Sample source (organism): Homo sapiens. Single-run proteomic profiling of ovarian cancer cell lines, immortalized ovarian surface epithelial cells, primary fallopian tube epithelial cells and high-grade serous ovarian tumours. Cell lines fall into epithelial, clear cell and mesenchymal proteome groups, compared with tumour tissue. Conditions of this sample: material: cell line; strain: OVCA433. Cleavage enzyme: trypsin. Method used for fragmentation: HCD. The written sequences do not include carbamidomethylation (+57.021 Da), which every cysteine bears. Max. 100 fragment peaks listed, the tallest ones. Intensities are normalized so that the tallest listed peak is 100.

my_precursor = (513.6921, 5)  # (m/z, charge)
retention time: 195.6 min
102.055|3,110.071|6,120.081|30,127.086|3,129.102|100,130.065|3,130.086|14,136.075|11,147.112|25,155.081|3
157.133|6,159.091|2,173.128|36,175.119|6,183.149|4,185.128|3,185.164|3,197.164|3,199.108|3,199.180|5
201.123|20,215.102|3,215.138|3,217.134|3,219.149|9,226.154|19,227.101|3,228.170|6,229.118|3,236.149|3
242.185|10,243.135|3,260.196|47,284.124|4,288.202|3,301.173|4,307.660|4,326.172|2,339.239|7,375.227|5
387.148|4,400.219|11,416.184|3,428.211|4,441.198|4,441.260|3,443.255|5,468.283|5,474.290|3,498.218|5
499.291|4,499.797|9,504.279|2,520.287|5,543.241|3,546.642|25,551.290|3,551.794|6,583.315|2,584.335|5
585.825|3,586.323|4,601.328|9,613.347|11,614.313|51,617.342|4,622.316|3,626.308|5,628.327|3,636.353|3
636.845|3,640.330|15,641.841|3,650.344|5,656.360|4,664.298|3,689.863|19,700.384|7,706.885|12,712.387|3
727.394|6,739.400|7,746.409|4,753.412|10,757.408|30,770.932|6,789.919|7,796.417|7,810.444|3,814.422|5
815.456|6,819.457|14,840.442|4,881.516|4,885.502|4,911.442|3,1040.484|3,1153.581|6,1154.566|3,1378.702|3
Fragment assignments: {"147.112": "y_1 +K", "260.196": "y_2 +I", "375.227": "y_3 +D", "474.290": "y_4 +V", "700.384": "y_6 +PE", "757.408": "y_7 +G", "885.502": "y_8 +K", "443.255": "y_8++", "499.797": "y_9++ +L", "585.825": "y_11++ +GD", "650.344": "y_12++ +E", "706.885": "y_13++ +L", "770.932": "y_14++ +K", "819.457": "y_15++ +P", "546.642": "y_15+++", "584.335": "y_16+++ +L", "613.347": "y_17+++ +S", "228.170": "b_2 +VK", "400.219": "b_4 +GD", "499.291": "b_5 +V", "614.313": "b_6 +D", "307.660": "b_6++", "727.394": "b_7 +I", "814.422": "b_8 +S", "129.102": "y_1-H2O", "130.086": "y_1-NH3", "242.185": "y_2-H2O", "739.400": "y_7-H2O", "796.417": "b_8-H2O", "504.279": "b_10-NH3++", "586.323": "a_6", "284.124": "int. GPE", "326.172": "int. PEV", "339.239": "int. LPK", "387.148": "int. GDVD", "441.198": "int. PEVD", "468.283": "int. PKLE", "640.330": "int. PKLEGD", "102.055": "imm. E"}
Interpretation: VKGDVDISLPKLEGDLKGPEVDIK [almost certain]
PTMs: none
Chemical formula: C114H194N28O38
Monoisotopic mass: 2563.4109 Da
Precursor mass error: +5.2 ppm
Backbone bonds with an ion: 19 of 23
Protein match: Neuroblast differentiation-associated protein AHNAK (AHNAK, Q09666)
Residues: 3557-3580
Species: Homo sapiens
Stretches of unproven order: V1-K2, G3-D4, G14-D15, P19-E20